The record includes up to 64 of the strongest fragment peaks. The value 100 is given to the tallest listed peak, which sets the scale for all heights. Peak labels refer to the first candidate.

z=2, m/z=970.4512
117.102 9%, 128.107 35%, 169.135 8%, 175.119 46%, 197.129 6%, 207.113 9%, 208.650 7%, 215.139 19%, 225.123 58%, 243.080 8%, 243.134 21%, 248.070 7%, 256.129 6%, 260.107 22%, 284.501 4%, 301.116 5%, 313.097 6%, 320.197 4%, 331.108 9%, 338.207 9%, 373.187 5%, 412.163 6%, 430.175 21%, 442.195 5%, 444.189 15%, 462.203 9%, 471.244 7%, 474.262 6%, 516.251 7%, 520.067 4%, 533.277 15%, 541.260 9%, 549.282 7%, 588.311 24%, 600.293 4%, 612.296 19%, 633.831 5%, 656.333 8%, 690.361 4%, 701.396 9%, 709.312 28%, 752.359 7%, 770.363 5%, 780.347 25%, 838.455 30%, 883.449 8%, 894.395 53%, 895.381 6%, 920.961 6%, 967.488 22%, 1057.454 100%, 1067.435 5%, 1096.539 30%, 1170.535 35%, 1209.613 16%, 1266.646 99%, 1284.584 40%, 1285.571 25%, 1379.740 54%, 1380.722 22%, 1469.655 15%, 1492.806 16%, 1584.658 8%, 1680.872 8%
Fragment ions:
| m/z | ion |
|---|---|
| 175.119 | y1 |
| 549.282 | y4 |
| 709.312 | y5 |
| 780.347 | y6 |
| 894.395 | y7 |
| 1057.454 | y8 |
| 1170.535 | y9 |
| 1284.584 | y10 |
| 1469.655 | y12 |
| 243.134 | b2 |
| 471.244 | b4 |
| 656.333 | b6 |
| 770.363 | b7 |
| 883.449 | b8 |
| 225.123 | b2-H2O |
| 338.207 | b3-H2O |
| 752.359 | b7-H2O |
| 128.107 | a1 |
| 215.139 | a2 |
| 301.116 | internal-DGQ |
Candidates, best first:
* [+42.0106]-LSLDGQNIYNAC[+57.0215]C[+57.0215]TLR | very likely, 85%
Molecular formula: C80H130N24O28S2; Mass error: -2.5 ppm; Share of listed intensity explained: 46%; Cleavages seen: 10 of 15; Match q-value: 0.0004; Protein: Polypyrimidine tract-binding protein 1 (PTBP1, P26599); Observed mass: 1938.888 Da; Order not shown by the fragments: L1-S2, L3-D4, G5-Q6, C13-L15

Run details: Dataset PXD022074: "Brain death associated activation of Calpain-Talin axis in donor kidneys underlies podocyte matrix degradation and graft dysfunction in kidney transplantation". The sample was obtained from Homo sapiens. Conditions of this sample: run type: fraction series; material: kidney cortex biopsy, pooled; fraction: gel slice 12. enzyme=trypsin. Mass spectrometer used: Q Exactive HF.